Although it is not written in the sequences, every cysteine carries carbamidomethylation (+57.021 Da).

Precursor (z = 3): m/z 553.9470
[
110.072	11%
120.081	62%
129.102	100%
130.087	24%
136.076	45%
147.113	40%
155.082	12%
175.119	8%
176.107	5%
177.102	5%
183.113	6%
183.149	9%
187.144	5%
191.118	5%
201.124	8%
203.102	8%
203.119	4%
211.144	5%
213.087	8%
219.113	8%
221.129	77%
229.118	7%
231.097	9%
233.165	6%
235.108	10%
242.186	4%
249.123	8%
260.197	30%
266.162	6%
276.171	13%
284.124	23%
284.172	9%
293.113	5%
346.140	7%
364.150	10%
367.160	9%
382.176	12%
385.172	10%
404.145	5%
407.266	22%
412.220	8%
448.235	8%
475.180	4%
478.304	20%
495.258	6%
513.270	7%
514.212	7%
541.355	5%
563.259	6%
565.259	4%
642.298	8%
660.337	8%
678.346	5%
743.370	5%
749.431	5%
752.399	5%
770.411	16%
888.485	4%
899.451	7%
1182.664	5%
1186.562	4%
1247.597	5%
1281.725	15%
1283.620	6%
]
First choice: TFKPGETEEYAFLK
Est. probability: 99%
Mods: none
Calculated mass: 1658.8192 Da
Mass error: -0.0 ppm
Explained intensity: 77%
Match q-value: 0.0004
Measured neutral mass: 1658.819 Da
Order taken from the database: T1-F2, G5-E6, E9-Y10
Assigned peaks: {"129.102": "y1-18", "221.129": "a2", "120.081": "imm F", "136.076": "imm Y", "147.113": "y1", "260.197": "y2", "130.087": "y1-17", "284.124": "internal PGE", "407.266": "y3", "478.304": "y4", "770.411": "y6", "276.171": "internal FK", "382.176": "internal YAF", "155.082": "internal PG", "364.150": "internal EYA", "235.108": "internal YA", "385.172": "internal PGET", "231.097": "internal ET", "213.087": "internal ET-18", "412.220": "internal KPGE", "249.123": "b2", "219.113": "internal AF", "203.102": "internal ET-28", "660.337": "b6", "346.140": "internal EYA-18", "899.451": "y7", "514.212": "internal PGETE", "495.258": "internal YAFL", "1283.620": "y11", "743.370": "b7-18", "293.113": "internal EY", "191.118": "internal AF-28", "752.399": "y6-18", "242.186": "y2-18", "1186.562": "y10"}

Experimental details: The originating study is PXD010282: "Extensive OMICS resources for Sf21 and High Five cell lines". The study's record names Spodoptera frugiperda and Trichoplusia ni. Conditions of this sample: strain: Sf21; material: cells; extract: tryptic peptides, high pH reversed-phase prefractionated; method: MaxQuant Andromeda peak list, HCD FTMS. Proteins were subjected to digestion with trypsin. These are deconvoluted peaks, so an ion of higher charge, the precursor included, can appear at its 1+ m/z.